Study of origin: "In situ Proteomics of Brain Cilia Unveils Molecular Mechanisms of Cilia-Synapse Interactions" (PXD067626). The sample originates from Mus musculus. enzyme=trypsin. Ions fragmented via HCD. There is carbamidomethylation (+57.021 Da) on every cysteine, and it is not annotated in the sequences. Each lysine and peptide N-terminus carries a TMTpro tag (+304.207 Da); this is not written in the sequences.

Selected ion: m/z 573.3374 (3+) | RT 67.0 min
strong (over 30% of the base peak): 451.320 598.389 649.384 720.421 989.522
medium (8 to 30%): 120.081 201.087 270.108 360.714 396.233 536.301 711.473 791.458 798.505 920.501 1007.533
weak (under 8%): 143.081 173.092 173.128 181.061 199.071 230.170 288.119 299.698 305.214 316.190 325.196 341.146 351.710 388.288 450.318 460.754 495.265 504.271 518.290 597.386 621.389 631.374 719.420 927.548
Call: SGSLAAESIFK
Estimated confidence: 0.99
Error: -0.2 ppm
Organism: Mus musculus
Observed mass: 1716.990 Da
Order not shown by the fragments: S1-S3
Ions assigned:
mz,ion
120.081,Imm-F
143.081,internal-AA
173.092,internal-AE-CO
201.087,internal-AE
270.108,internal-AES-H2O
288.119,internal-AES
299.698,y2²⁺
305.214,whole tag
451.320,y1
518.290,b3-H2O
536.301,b3
598.389,y2
621.389,a4
631.374,b4-H2O
649.384,b4
711.473,y3
720.421,b5
791.458,b6
798.505,y4
920.501,b7
927.548,y5
989.522,b8-H2O
1007.533,b8